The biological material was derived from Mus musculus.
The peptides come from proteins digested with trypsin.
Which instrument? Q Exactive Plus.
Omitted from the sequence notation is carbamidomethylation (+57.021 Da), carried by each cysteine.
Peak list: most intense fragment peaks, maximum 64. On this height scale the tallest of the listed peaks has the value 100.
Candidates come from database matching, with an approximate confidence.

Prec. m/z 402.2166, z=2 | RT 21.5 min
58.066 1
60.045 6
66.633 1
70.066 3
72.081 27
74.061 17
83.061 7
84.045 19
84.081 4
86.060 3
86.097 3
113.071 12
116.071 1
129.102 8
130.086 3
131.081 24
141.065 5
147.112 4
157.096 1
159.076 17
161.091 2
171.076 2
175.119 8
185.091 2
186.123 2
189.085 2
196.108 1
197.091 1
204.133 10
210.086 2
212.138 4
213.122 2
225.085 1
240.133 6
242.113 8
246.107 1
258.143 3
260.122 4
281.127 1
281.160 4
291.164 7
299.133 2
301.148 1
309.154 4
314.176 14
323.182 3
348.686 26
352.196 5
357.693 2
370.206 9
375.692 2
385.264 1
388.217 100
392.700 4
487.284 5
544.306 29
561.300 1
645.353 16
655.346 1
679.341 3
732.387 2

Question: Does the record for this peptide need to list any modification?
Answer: The answer is no.

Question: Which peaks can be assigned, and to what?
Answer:
immonium S	60.045
immonium P	70.066
immonium V	72.081
immonium T	74.061
immonium K-NH3	84.081
y1-H2O+	129.102
y1-NH3+	130.086
a2+	131.081
b2-H2O+	141.065
y1+	147.112
internal-GV	157.096
b2+	159.076
internal-ST-CO	161.091
internal-ST-H2O	171.076
internal-PS	185.091
y2-H2O+	186.123
internal-ST	189.085
y2+	204.133
internal-TGV-H2O	240.133
b3-H2O+	242.113
internal-STG	246.107
internal-TGV	258.143
b3+	260.122
y3+	291.164
b4-H2O+	299.133
y7-H2O++	314.176
y7++	323.182
y8-H2O++	357.693
y4-H2O+	370.206
y4+	388.217
y5+	487.284
y6+	544.306
y7+	645.353
y8+	732.387

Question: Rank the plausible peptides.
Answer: ASTGVPSGK
Conf.: confident